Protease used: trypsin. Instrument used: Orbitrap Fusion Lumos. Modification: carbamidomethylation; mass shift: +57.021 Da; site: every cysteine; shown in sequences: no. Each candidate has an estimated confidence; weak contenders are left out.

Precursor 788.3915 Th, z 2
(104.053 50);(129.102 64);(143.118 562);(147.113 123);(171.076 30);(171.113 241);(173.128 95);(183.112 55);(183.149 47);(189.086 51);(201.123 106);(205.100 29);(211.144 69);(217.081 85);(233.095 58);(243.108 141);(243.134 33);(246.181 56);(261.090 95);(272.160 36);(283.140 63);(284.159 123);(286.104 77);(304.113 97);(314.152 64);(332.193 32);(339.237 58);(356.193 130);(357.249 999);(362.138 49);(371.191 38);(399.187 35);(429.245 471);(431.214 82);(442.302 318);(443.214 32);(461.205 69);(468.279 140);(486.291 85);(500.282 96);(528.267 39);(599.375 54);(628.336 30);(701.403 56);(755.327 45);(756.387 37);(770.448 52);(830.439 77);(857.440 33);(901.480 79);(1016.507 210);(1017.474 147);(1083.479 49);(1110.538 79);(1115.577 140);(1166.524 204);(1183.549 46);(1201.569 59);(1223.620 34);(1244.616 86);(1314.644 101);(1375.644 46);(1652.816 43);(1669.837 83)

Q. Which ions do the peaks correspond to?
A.
y(1)+ 147.113
y(2)+ 246.181
y(4)+ 442.302
y(6)+ 701.403
y(7)+ 830.439
y(8)+ 901.480
y(9)+ 1016.507
y(10)+ 1115.577
y(11)+ 1244.616
b(2)+ 201.123
b(4)+ 461.205
y(1)-H2O+ 129.102
b(2)-H2O+ 183.112
b(3)-H2O+ 314.152
a(2)+ 173.128
TME internal 362.138
Imm-M 104.053

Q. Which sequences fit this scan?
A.
1. VTMEVDAECVPVVK 0.99